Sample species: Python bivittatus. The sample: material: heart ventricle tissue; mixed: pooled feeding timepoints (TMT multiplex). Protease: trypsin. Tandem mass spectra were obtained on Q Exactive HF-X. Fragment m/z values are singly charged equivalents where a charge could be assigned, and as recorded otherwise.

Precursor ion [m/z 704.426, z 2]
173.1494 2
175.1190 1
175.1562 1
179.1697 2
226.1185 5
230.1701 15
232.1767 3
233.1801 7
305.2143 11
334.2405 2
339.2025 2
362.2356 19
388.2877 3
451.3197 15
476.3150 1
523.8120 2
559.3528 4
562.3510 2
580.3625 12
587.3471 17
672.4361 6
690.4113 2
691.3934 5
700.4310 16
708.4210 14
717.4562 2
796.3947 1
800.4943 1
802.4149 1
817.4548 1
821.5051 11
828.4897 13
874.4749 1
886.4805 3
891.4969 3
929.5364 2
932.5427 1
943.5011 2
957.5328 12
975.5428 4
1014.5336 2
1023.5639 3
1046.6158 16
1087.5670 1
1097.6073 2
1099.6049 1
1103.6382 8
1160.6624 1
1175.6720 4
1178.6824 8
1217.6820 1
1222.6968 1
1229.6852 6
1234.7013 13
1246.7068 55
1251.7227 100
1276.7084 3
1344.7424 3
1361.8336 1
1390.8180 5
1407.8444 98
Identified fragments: 451.3197 y1, 580.3625 y2, 708.4210 y3, 821.5051 y4, 1046.6158 y6, 523.8120 y6++, 362.2356 b1, 587.3471 b3, 700.4310 b4, 828.4897 b5, 957.5328 b6, 562.3510 y2-H2O, 690.4113 y3-H2O, 691.3934 y3-NH3, 932.5427 y5-NH3, 334.2405 a1, 559.3528 a3, 672.4361 a4, 800.4943 a5, 929.5364 a6, 1407.8444 p, 339.2025 internal-PQL, 305.2143 cleaved tag
Likeliest peptide: [+304.2071]-GPQLQEK[+304.2071]
Reliability: almost certain, 99%
Elemental formula: C50[13C]14H108N12[15N]4O18
Explained intensity: 50%
Bonds covered: 5 of 6
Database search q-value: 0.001
Neutral mass: 1406.837 Da